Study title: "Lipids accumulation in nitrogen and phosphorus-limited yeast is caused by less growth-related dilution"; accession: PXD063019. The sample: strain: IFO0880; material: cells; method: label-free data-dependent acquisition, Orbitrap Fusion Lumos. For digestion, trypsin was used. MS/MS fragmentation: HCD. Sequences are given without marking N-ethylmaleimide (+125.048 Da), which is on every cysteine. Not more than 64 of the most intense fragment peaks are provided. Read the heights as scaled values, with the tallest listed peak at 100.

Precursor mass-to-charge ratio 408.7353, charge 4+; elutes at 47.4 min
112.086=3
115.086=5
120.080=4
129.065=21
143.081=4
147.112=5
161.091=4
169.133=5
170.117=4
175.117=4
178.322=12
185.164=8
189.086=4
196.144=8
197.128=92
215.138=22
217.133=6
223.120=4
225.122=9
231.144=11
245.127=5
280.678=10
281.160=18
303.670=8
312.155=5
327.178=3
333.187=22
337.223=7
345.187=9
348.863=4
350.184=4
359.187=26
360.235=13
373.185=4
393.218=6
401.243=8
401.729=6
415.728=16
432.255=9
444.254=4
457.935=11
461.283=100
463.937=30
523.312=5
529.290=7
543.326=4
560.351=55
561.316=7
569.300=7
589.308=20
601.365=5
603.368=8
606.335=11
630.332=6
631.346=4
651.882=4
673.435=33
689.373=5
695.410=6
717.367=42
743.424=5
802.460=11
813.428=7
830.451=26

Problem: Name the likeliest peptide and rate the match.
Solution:
1. EISTRPFQLVTGRK: 0.99

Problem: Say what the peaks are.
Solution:
mz,ion
112.09,Imm-R-NH3
120.08,Imm-F
147.11,y1
161.09,internal ST-CO
189.09,internal ST
215.14,a2
217.13,internal PF-CO
225.12,b2-H2O
231.14,y4++
245.13,internal PF
280.68,y5++
312.16,b3-H2O
327.18,internal STR-H2O
337.22,y6++
345.19,internal STR
360.24,y3
373.19,internal PFQ
401.24,y7++
444.25,y4-NH3
461.28,y4
463.94,y12+++
523.31,y9++
529.29,internal RPFQ
543.33,y5-NH3
560.35,y5
569.30,b5-H2O
601.37,y10++
651.88,y11++
673.44,y6
695.41,y12++
743.42,b13++
813.43,b7-H2O